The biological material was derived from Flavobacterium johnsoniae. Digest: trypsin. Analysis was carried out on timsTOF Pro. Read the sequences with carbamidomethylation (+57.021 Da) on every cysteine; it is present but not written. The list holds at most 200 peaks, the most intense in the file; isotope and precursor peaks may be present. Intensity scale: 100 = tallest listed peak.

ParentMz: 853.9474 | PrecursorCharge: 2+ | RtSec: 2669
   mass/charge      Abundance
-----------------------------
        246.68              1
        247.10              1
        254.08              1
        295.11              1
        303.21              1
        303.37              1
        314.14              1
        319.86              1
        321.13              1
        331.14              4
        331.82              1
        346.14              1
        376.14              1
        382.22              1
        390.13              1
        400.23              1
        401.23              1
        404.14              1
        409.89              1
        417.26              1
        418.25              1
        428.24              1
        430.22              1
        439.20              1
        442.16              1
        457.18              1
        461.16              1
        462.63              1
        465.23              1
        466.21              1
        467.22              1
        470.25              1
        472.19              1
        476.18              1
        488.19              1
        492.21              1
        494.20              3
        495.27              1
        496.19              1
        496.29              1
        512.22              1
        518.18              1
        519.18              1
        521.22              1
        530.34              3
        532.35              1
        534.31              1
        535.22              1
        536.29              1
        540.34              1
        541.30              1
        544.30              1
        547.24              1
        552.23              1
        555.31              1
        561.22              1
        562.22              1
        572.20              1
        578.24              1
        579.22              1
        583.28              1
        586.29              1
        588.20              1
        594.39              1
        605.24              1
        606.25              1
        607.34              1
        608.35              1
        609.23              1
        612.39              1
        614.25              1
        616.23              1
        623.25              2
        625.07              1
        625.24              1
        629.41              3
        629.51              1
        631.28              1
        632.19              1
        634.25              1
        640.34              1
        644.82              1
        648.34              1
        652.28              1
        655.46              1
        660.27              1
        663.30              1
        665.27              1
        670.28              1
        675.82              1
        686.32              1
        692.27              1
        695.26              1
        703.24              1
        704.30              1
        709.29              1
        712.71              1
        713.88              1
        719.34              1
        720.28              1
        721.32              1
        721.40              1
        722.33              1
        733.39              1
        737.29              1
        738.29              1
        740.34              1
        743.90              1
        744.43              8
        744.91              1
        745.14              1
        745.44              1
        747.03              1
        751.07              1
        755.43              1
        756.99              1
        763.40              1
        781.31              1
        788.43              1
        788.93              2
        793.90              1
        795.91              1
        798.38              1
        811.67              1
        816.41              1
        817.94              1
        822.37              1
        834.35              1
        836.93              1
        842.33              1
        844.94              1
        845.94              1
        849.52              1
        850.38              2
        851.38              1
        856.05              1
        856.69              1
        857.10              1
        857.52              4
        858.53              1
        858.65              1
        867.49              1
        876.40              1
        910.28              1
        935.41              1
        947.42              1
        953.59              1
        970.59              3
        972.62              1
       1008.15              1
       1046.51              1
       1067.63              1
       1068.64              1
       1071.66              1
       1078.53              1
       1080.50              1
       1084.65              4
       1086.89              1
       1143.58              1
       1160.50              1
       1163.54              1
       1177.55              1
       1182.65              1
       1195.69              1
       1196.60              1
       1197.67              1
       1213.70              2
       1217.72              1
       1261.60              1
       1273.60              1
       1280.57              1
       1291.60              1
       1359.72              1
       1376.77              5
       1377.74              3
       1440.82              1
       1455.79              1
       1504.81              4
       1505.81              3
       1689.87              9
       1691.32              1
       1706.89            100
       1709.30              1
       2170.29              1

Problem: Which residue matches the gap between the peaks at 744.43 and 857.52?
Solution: Subtraction gives 113.09, which matches the residue mass of leucine or isoleucine (L/I) (113.08).

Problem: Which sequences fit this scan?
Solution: {"MAQYENLLDVLNKR": 0.99}

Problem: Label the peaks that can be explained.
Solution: y2 at 303.21, b3 at 331.14, y3-17 at 400.23, y3-17 isotope at 401.23, y3 at 417.26, a4 at 466.21, b4 at 494.20, y4 at 530.34, y9-17^2+ at 534.31, b5-18 at 605.24, y10^2+ at 607.34, y5-17 at 612.39, b5 at 623.25, y5 at 629.41, a6 at 709.29, b6 at 737.29, b6 isotope at 738.29, y12-18^2+ at 743.90, y6 at 744.43, y6 isotope at 745.44, y13^2+ at 788.43, y13^2+ isotope at 788.93, a7 at 822.37, precursor-18^2+ at 844.94, b7 at 850.38, b7 isotope at 851.38, y7 at 857.52, y7 isotope at 858.53, y8-17 at 953.59, y8 at 970.59, y9-17 at 1067.63, y9-17 isotope at 1068.64, y9 at 1084.65, b10 at 1177.55, y10-18 at 1195.69, y10 at 1213.70, b11-17 at 1273.60, y11-17 at 1359.72, y11 at 1376.77, y12 at 1504.81, y12 isotope at 1505.81, precursor at 1706.89

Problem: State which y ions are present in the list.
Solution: y2, y3, y4, y5, y6, y7, y8, y9, y10, y11, y12 and y13.

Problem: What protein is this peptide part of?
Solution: Type IV secretion system putative lipoprotein virB7 (SAMN05444388_10113, A0A1M5FMN5), residues 36 to 49 (shared; other genes: 1).

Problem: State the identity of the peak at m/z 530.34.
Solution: m/z 530.34 is identified as y4, representing the last 4 residues (LNKR), charge 1+.